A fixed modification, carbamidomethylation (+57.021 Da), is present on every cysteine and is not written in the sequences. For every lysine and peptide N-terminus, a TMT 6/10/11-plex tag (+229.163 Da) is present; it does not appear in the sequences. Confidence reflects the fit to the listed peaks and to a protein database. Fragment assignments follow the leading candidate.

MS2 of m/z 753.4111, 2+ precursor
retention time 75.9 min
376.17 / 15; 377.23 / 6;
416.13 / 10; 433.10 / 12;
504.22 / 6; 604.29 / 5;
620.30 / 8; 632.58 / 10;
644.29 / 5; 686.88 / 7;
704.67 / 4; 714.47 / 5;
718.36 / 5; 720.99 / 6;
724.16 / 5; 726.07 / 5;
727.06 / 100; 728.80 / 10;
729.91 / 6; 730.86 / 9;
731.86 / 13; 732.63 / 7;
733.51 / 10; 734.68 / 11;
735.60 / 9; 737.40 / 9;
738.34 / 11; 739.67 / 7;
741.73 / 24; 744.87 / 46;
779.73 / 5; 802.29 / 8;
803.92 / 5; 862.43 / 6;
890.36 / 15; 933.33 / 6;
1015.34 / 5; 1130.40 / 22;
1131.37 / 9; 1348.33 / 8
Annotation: 744.87 = precursor-H2O++; 1130.40 = b8; 376.17 = y1; 733.51 = y4; 416.13 = b2; 1131.37 = b8 isotope; 862.43 = y5; 604.29 = y3; 1015.34 = b7; 644.29 = b4
Top candidate: ADVEEELDK
P(correct): 0.98
Close rivals: n/a
Modified residues: only the fixed ones
Calculated monoisotopic mass: 1504.8026 Da
Share of listed intensity explained: 28%
Bonds covered: 6 of 8
Source protein: Ankyrin repeat domain-containing protein 11 (Ankrd11, E9Q4F7)
Taxon: Mus musculus
Precursor neutral mass: 1504.808 Da

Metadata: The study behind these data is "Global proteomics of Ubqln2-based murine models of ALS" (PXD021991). The study covers Homo sapiens and Mus musculus. Proteins were digested with trypsin. Fragmentation by CID. The fragment scans are low resolution (about ±0.5 m/z).